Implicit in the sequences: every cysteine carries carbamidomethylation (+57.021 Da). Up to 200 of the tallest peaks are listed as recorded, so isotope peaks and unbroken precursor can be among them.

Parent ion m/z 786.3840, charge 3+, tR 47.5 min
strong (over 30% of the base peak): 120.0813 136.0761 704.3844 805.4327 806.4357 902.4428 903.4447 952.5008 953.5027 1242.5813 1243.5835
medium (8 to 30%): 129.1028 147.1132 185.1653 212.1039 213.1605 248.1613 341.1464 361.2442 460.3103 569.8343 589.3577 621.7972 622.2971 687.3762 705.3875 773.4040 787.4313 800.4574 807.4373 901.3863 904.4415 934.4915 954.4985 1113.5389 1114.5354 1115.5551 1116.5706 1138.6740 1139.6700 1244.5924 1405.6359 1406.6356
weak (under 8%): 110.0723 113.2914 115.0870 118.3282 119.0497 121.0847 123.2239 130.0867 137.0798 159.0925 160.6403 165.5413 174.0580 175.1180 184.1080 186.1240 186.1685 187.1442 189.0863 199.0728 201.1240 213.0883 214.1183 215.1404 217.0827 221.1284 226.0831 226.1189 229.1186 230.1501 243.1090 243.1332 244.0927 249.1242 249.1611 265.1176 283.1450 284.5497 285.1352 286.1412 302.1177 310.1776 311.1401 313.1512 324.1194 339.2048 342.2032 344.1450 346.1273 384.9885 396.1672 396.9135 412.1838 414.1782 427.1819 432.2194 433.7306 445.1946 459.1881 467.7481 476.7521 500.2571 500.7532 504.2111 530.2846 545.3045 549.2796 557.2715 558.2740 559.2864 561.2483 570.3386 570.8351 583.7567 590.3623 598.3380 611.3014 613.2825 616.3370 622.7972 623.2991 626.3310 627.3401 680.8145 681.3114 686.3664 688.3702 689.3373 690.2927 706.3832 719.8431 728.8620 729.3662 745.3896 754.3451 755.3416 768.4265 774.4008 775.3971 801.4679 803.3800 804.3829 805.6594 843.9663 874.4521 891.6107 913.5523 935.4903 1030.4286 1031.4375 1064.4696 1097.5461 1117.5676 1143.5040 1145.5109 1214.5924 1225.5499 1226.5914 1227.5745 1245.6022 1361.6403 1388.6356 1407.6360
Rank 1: VLEFHFEPNEYFTN(deam)EVLTK
Posterior probability: 99%
Modified residues: deamidation on N14
Chemical formula: C111H157N23O34
Monoisotopic mass: 2356.1263 Da
Mass error: +1.6 ppm
Intensity explained: 80%
Bond coverage: 15 of 18
Species: Homo sapiens
Order not fixed by the main ion series: V1-L2, F4-H5, P8-N9
Identified fragments:
805.4327,y7
902.4428,b7
952.5008,y8
136.0761,Imm-Y
704.3844,y6
1242.5813,b10
120.0813,Imm-F
953.5027,y8 isotope
806.4357,y7 isotope
903.4447,b7 isotope
1243.5835,b10 isotope
185.1653,a2
1115.5551,y9
589.3577,y5
341.1464,EPN internal
705.3875,y6 isotope
621.7972,b10²⁺
213.1605,b2
1113.5389,b9
361.2442,y3
1244.5924,b10 2nd isotope
773.4040,b6
1405.6359,b11
248.1613,y2
460.3103,y4
212.1039,PN internal
129.1028,y1-H2O
622.2971,b10²⁺ isotope
1406.6356,b11 isotope
954.4985,y8 2nd isotope
147.1132,y1
904.4415,b7 2nd isotope
807.4373,y7 2nd isotope
934.4915,y8-H2O
1114.5354,b9 isotope
557.2715,b9²⁺
414.1782,EFH internal
283.1450,YF-CO internal
249.1242,FT internal
561.2483,EFHF internal
774.4008,b6 isotope
626.3310,b5
344.1450,N(deam)EV internal
445.1946,TN(deam)EV internal
590.3623,y5 isotope
504.2111,PNEY internal
285.1352,FH internal
137.0798,Imm-Y isotope
201.1240,EV-CO internal
1226.5914,y10-H2O
1097.5461,y9-H2O
1407.6360,b11 2nd isotope
1214.5924,a10
476.7521,y8²⁺
1245.6022,b10 3rd isotope
130.0867,y1-NH3
467.7481,y8-H2O²⁺
627.3401,b5 isotope
110.0723,Imm-H
874.4521,a7
622.7972,b10²⁺ 2nd isotope
935.4903,y8-H2O isotope
598.3380,a5
613.2825,b10-NH3²⁺
1225.5499,b10-NH3
217.0827,TN(deam) internal
1227.5745,y10-NH3
719.8431,y12-NH3²⁺
775.3971,b6 2nd isotope
215.1404,LT internal
396.1672,EFH-H2O internal
311.1401,YF internal
623.2991,b10²⁺ 3rd isotope
229.1186,EV internal
199.0728,TN(deam)-H2O internal
342.2032,b3
187.1442,LT-CO internal
230.1501,y2-H2O
186.1685,a2 isotope
549.2796,y9-H2O²⁺
226.0831,NE-H2O internal
244.0927,NE internal
221.1284,FT-CO internal
346.1273,TN(deam)E internal
243.1332,LE internal
121.0847,Imm-F isotope
189.0863,TN(deam)-CO internal
184.1080,PN-CO internal

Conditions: Material from Homo sapiens was analysed. Tandem mass spectra were obtained by HCD.